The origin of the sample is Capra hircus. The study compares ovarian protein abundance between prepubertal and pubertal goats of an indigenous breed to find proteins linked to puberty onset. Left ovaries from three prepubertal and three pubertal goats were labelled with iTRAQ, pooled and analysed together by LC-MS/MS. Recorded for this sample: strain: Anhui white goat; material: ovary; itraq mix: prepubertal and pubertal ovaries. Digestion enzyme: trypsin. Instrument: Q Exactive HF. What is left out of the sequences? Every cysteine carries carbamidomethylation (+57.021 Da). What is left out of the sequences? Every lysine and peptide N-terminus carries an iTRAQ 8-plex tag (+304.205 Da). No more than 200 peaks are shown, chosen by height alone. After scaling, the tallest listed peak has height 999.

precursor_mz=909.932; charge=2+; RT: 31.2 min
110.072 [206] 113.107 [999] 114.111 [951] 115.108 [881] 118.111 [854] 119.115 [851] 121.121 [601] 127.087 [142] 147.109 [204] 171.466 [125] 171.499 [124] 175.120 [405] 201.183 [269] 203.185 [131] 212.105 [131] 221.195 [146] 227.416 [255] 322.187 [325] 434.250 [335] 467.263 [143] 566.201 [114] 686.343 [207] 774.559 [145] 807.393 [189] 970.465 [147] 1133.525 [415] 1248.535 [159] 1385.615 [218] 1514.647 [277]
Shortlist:
#1 EHDYYTPTGEFR: 99%
Modified residues: only the fixed ones | Formula: C75[13C]7H115N20[15N]O26 | Matched intensity: 78% | Measured neutral mass: 1817.849 Da | Stretches of unproven order: T6-E10
Peaks accounted for:
y1: 175.120
y2: 322.187
y7: 807.393
y8: 970.465
y9: 1133.525
y10: 1248.535
y11: 1385.615
b1: 434.250
b3: 686.343
H immonium: 110.072
tag reporter: 113.107
tag reporter: 114.111
tag reporter: 115.108
tag reporter: 118.111
tag reporter: 119.115
tag reporter: 121.121